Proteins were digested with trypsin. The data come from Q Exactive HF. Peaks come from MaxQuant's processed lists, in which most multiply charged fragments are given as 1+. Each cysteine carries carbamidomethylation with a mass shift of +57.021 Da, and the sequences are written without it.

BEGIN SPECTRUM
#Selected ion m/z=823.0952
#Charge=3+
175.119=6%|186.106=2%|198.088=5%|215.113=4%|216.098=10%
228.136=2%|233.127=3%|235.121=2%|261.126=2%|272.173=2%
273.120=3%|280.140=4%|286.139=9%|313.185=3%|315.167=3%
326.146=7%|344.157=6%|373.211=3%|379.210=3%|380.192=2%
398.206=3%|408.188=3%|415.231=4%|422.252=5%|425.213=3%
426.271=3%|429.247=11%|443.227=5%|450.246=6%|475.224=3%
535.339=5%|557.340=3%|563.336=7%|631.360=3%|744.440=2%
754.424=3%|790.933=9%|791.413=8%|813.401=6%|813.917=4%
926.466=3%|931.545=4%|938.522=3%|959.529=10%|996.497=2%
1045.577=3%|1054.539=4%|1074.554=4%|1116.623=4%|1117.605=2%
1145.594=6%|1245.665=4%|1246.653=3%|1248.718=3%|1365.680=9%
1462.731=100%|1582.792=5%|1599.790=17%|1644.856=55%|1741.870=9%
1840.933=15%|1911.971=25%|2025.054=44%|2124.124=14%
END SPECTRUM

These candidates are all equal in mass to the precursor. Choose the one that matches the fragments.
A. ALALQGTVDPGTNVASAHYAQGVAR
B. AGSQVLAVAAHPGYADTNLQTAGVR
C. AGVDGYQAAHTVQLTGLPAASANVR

Selected: B, AGSQVLAVAAHPGYADTNLQTAGVR. Ion matches (b and y): 1 for A, 17 for B and 2 for C.

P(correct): 0.99
Peak labels: y1 175.119, b3-18 198.088, b3 216.098, int. QV 228.136, int. HP 235.121, int. GSQ 273.120, int. AAH 280.140, int. AVAA 313.185, int. SQV 315.167, b4-18 326.146, b4 344.157, int. VAAH 379.210, a5 415.231, b5-18 425.213, b5 443.227, y6 631.360, y7 744.440, y9 959.529, y10 1074.554, y11 1145.594, y13 1365.680, y14 1462.731, y15 1599.790, y17 1741.870, y18 1840.933, y19 1911.971, y20 2025.054, y21 2124.124